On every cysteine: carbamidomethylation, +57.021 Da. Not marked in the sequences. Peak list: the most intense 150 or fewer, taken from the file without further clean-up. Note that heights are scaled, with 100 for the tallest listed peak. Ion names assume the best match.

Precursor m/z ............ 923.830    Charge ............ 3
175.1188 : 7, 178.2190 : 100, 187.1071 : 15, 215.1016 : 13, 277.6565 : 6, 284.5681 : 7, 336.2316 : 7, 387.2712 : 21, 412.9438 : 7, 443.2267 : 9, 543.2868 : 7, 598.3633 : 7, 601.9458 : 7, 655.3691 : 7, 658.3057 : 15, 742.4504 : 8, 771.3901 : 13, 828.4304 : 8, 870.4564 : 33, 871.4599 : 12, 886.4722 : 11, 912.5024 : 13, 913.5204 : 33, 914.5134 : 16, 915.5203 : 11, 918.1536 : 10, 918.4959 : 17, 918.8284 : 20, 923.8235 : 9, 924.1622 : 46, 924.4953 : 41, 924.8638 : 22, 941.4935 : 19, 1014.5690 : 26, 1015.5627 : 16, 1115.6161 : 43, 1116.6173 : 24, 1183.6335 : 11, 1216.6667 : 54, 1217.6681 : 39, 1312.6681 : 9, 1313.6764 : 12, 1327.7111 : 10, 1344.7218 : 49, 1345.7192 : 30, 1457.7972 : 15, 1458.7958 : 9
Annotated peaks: y1 +R 175.1188; y3 +LV 387.2712; y6 +QQV 742.4504; y8 +GN 913.5204; y9 +T 1014.5690; y10 +T 1115.6161; y11 +T 1216.6667; y12 +Q 1344.7218; y13 +I 1457.7972; y23++ 1327.7111; b2 +DV 215.1016; b6 658.3057; b7 +L 771.3901; b8 +V 870.4564; b9 +A 941.4935; b10 +K[GG] 1183.6335; b11 +E 1312.6681; a2 187.1071; p-NH3+++ 918.1536; p+++ 923.8235; int. AK[GG]E 443.2267; b8 isotope 871.4599; p-NH3+++ isotope 918.4959; p-NH3+++ 2nd isotope 918.8284; y10 isotope 1116.6173; y11 isotope 1217.6681; b11 isotope 1313.6764; y12 isotope 1345.7192; y13 isotope 1458.7958
Top candidate: DVEKGELVAK[GG]EIQTTTGNQQVLVR
Assignment confidence: near certain
Modified residues: a diglycine remnant of ubiquitin on K10 | Formula: C117H201N35O42 | Monoisotopic mass: 2768.4668 Da | Bond coverage: 16 of 23 | From protein: Retinol dehydrogenase 11 (RDH11, Q8TC12) | Stretches of unproven order: E3-E6, G17-N18, Q19-V21, L22-V23

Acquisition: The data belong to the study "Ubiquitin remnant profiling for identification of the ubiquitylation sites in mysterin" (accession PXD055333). The sample originates from Homo sapiens. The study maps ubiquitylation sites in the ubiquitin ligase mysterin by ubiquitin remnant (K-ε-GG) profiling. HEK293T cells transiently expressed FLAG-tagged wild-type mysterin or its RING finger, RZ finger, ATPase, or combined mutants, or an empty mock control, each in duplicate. Digestion protease: trypsin. The peptide ions were fragmented by HCD; the mass spectrometer was Orbitrap Fusion Lumos.